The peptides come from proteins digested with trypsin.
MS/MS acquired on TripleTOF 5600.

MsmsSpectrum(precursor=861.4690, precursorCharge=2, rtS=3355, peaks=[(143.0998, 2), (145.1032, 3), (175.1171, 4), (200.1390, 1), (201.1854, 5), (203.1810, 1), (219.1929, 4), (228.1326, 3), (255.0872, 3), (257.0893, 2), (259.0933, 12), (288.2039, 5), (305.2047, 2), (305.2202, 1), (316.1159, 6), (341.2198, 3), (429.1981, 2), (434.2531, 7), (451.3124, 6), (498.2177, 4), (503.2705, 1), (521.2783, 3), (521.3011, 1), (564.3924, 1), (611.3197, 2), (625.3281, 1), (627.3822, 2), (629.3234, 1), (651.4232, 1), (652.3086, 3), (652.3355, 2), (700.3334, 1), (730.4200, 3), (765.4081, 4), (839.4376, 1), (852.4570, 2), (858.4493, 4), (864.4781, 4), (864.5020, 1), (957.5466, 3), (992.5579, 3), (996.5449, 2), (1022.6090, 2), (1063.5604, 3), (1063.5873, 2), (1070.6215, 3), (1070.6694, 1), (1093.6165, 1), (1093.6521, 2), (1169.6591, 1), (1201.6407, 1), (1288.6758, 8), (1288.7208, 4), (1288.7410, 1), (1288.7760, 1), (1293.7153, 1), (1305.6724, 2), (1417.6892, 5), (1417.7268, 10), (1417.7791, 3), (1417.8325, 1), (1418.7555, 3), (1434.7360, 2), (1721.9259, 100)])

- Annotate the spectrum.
  175.1171: y1, 288.2039: y2, 730.4200: y6, 957.5466: y8, 1070.6215: y9, 1201.6407: y10, 1288.6758: y11, 434.2531: b1, 521.2783: b2, 652.3355: b3, 765.4081: b4, 864.4781: b5, 992.5579: b6, 1063.5873: b7, 1434.7360: b10, 503.2705: b2-H2O, 1417.7268: b10-NH3, 852.4570: p-H2O 2+, 1721.9259: p, 341.2198: int(LVQ)

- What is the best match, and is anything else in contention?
  (itraq8)-ESMLVQALEELR - almost certain, 99%